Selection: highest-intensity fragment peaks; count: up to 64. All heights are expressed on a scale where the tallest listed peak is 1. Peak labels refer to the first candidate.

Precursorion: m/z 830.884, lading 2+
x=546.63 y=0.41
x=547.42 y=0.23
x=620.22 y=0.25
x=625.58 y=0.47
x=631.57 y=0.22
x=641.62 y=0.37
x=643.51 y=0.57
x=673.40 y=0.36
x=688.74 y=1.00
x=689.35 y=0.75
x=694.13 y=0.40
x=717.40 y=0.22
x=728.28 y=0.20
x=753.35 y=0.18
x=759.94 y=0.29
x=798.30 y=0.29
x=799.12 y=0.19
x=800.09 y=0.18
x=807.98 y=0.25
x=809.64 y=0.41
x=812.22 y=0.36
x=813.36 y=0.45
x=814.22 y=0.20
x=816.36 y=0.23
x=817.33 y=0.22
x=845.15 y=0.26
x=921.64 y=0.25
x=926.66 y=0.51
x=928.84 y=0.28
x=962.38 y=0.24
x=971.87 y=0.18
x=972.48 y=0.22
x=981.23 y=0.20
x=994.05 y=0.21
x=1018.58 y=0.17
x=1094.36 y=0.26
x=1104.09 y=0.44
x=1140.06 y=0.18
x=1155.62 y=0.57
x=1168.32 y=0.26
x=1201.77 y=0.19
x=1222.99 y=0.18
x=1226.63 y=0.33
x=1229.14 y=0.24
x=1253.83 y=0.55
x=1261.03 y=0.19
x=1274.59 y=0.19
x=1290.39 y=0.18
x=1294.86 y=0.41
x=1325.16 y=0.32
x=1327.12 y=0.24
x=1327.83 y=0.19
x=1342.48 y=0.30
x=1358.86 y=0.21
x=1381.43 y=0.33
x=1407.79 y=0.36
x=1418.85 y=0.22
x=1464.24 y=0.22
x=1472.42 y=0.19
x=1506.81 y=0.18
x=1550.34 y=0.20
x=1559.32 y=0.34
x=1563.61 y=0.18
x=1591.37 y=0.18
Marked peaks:
- 546.63: y4
- 643.51: y5 +P
- 926.66: y8 +VPS
- 1155.62: y10 +ND
- 1226.63: y11 +A
- 1327.83: y12 +T
- 620.22: b6
- 1018.58: b10
- 1407.79: b13 +PYE
- 1506.81: b14 +V
- 717.40: b7-H2O
- 816.36: b8-H2O
Possible peptides:
1. M(ox)DATANDVPSPYEVK(+8): 0.99
Modifications: oxidation on M1 and a heavy SILAC label on K15; Bonds covered: 9 of 14; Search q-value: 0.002; Protein: Protein disulfide-isomerase A3 (Pdia3, P27773); Order not shown by the fragments: M1-A3, V8-S10, Y12-E13

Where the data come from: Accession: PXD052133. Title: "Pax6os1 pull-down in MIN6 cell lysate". Origin (species): Mus musculus. RNA pull-down to identify proteins binding the lncRNA Pax6os1 in the mouse insulinoma beta cell line MIN6. In vitro transcribed aptamer-tagged Pax6os1 or a control Slc16a1 3' UTR RNA was incubated with heavy or light SILAC-labelled MIN6 lysates respectively, and the eluates were mixed and analysed in two replicate sets. Experimental condition: strain: MIN6; material: cell lysate; treatment: RNA pull-down; bait: Pax6os1 (heavy) mixed with Slc16a1 3' UTR control (light). For digestion, trypsin was used. Note that the data were acquired on Orbitrap Fusion with CID fragmentation. MS2 resolution: low (0.5 m/z tolerance).